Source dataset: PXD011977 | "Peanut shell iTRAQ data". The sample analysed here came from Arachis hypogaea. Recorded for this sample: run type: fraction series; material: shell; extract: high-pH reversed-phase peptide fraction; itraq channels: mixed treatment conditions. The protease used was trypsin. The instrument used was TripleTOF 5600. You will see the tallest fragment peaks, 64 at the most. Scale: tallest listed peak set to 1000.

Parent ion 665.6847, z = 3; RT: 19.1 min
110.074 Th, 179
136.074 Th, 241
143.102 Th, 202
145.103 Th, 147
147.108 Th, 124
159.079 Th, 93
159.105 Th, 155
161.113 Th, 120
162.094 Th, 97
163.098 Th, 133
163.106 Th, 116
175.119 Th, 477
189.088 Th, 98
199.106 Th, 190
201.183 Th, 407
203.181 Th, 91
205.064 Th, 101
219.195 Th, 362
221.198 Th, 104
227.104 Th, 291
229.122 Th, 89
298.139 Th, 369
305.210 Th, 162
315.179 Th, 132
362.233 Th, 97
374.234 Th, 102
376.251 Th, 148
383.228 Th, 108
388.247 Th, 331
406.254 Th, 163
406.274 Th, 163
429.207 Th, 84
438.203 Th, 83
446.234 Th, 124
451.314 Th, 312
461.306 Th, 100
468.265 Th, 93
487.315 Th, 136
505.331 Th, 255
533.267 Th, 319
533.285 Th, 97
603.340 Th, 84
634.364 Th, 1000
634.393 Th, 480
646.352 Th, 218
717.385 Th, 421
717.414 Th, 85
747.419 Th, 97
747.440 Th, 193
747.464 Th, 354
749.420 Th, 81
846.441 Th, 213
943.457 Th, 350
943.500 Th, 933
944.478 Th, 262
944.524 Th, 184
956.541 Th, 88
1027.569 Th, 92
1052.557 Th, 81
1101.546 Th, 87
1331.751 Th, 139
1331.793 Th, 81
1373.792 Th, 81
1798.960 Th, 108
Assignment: (itraq8)-TVELM(ox)GTPEAISAAER
P(correct): 0.99
Alternative assignments: n/a
Chemical formula: C77[13C]7H143N22[15N]O30S; Precursor neutral mass: 1994.032 Da; Residues whose order the peaks leave open: G6-T7, A13-E15
What each peak is:
175.119  y1
446.234  y4
533.267  y5
646.352  y6
717.385  y7
846.441  y8
943.500  y9
1101.546  y11
406.254  b1
505.331  b2
634.364  b3
747.464  b4
1052.557  b7
429.207  y4-NH3
487.315  b2-H2O
298.139  int. PEA
305.210  tag ion